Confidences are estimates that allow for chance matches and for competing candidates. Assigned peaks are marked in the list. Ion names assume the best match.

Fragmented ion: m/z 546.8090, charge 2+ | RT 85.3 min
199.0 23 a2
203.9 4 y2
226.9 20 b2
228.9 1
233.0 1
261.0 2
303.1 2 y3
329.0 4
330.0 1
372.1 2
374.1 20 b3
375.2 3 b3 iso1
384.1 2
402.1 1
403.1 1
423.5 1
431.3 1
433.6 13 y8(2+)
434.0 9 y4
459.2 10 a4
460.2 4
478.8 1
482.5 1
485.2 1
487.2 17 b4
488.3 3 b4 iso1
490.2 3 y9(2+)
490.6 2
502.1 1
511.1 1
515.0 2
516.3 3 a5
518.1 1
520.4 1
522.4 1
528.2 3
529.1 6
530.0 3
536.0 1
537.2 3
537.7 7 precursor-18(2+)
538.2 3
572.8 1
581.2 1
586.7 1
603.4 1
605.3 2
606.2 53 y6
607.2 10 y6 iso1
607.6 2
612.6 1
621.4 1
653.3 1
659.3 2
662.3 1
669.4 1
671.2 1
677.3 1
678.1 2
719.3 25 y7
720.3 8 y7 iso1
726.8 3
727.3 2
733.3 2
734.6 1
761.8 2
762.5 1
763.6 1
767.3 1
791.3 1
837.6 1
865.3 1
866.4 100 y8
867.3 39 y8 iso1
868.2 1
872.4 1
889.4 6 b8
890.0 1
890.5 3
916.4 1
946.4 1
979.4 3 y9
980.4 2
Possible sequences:
  LLFLGDMVGK (almost certain, 99%)
Chemical formula: C51H85N11O13S | Calculated mass: 1091.6049 Da | Intensity explained: 79% | Bond coverage: 7 of 9 | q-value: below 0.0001 | Measured neutral mass: 1091.603 Da | Order taken from the database: G5-D6, G9-K10

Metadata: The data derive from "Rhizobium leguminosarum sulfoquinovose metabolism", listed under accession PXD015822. The biological material was derived from Rhizobium cf. leguminosarum. The sample: material: whole cell lysate; treatment: sulfoquinovose. Digest: trypsin. The mass spectrometer used was LTQ Orbitrap Elite, with CID as the fragmentation method. Fragments were measured at unit resolution, so match them within 0.5 m/z.